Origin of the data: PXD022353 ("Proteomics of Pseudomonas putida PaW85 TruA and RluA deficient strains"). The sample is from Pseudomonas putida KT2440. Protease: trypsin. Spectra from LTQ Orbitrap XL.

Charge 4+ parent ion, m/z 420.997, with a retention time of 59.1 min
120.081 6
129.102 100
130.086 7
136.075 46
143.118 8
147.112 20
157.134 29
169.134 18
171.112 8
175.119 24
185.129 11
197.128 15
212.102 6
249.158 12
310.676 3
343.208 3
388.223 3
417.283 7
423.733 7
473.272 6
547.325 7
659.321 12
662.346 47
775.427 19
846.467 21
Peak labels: 147.112 = y1, 547.325 = y5, 662.346 = y6, 775.427 = y7, 388.223 = y7++, 846.467 = y8, 423.733 = y8++, 473.272 = y9++, 129.102 = y1-H2O, 130.086 = y1-NH3, 310.676 = b6-NH3++
Call: VKPNTPVVAIDTNGKK, 0.90
Modifications: none
Elemental formula: C74H129N21O23
From protein: Large ribosomal subunit assembly factor BipA (typA, Q88CY5)
Neutral mass: 1679.959 Da